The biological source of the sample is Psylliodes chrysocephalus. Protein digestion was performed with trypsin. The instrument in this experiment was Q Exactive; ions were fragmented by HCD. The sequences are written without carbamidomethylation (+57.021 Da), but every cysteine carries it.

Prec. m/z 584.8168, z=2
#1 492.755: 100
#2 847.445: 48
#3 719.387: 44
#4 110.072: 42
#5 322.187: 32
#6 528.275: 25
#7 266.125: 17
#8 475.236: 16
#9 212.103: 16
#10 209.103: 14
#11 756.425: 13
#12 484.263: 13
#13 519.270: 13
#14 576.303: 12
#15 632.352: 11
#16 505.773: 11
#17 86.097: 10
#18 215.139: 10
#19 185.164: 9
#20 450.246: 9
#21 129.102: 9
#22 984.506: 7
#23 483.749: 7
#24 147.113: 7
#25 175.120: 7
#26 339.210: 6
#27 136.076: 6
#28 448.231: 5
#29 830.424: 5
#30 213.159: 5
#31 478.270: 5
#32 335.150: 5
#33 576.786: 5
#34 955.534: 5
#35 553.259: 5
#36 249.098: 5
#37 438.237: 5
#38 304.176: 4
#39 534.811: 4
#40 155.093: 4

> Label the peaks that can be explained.
  175.12 y_1
  335.15 y_2
  448.23 y_3
  519.27 y_4
  632.35 y_5
  719.39 y_6
  847.45 y_7
  984.51 y_8
  492.76 y_8 2+
  528.28 y_9 2+
  322.19 b_3
  450.25 b_4
  830.42 y_7-NH3
  483.75 y_8-H2O 2+
  304.18 b_3-H2O
  576.30 precursor-NH3 2+
  209.10 internal AH
  266.13 internal HQ
  86.10 imm L/I
  110.07 imm H

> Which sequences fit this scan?
#1 IAHQSLAICR, 0.99

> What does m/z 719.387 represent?
The ion observed at m/z 719.387 is y_6. It represents the last 6 residues (SLAICR), charge 1+.

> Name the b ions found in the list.
b3 and b4.

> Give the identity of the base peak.
You are looking at y_8 2+ at m/z 492.755, which corresponds to the last 8 residues (HQSLAICR), charge 2+.

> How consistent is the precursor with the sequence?
Computed m/z 584.8164, giving +0.7 ppm error.